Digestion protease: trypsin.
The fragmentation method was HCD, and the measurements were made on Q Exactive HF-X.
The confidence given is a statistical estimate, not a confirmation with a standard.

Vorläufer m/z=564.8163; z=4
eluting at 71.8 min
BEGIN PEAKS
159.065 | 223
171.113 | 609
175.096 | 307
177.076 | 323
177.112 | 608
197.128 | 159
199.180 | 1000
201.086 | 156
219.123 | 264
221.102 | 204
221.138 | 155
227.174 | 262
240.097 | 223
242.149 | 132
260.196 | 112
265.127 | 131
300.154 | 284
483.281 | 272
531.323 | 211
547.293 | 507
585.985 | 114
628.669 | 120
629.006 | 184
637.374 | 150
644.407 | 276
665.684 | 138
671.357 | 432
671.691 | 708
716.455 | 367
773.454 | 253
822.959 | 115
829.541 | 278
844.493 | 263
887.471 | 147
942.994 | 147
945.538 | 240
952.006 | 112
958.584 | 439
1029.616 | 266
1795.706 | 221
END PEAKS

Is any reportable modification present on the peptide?
No reportable modification.

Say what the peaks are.
260.20 y2 +LK, 531.32 y4 +DR, 644.41 y5 +I, 773.45 y6 +E, 844.49 y7 +A, 945.54 y8 +T, 637.37 y11^2+ +KSL, 822.96 y14^2+ +EEI, 887.47 y15^2+ +E, 227.17 b2 +LL, 942.99 y16-NH3^2+, 547.29 b9-H2O^2+, 199.18 a2

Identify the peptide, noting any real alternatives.
1. LLQQEEEIKSLTAEIDRLK, secure, 99%
Likely interfering peptide: VAEITELILK (2+, m/z 564.85): 171.11 b2, 300.15 b3, 716.46 y6, 829.54 y7, 958.58 y8, 1029.62 y9